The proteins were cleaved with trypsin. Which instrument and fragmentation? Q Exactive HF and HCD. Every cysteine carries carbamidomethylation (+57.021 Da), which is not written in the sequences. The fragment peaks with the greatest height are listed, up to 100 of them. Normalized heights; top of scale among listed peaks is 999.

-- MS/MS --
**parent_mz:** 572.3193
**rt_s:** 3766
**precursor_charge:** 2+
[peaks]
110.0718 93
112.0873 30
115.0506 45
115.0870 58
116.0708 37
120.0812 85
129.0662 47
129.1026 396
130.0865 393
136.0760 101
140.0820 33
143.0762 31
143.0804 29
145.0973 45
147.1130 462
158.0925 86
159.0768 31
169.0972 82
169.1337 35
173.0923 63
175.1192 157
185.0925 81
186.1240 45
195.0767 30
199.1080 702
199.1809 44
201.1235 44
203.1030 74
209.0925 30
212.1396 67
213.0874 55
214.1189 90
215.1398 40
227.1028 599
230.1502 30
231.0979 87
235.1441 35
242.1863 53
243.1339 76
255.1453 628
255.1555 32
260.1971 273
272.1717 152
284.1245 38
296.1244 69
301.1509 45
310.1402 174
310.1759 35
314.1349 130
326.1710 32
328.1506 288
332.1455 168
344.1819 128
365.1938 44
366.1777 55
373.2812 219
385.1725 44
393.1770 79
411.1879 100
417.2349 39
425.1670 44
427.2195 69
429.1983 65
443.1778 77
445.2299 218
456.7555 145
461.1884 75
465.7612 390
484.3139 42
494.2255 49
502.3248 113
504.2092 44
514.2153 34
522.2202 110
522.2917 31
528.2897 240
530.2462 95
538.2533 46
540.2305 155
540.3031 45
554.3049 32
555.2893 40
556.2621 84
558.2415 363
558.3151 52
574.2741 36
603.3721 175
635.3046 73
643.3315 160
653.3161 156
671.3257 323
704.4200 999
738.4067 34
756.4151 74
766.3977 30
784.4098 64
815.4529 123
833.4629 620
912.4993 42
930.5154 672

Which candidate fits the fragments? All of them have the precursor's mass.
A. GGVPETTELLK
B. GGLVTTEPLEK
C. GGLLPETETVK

Pick A, GGVPETTELLK. The counts of b and y ions that match are 12 for A, 2 for B and 2 for C.

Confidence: secure, 99%
Peak annotations: y6 = 704.42, y8 = 930.52, y7 = 833.46, y1 = 147.11, y1-18 = 129.10, y1-17 = 130.09, y8^2 = 465.76, int PETTE = 558.24, int PETTEL = 671.33, int PET = 328.15, y2 = 260.20, y3 = 373.28, int TTEL = 445.23, y5 = 603.37, int PET-18 = 310.14, int ETT = 332.15, y8-18^2 = 456.76, int ETT-18 = 314.13, int TEL = 344.18, y7-18 = 815.45, y4 = 502.32, b3 = 214.12, int ETTE = 461.19, int VPET = 427.22, int PETT = 429.20, y2-18 = 242.19, a3 = 186.12, b2 = 115.05, y4-18 = 484.31, y8-18 = 912.50, y7^2 = 417.23, int VPE = 326.17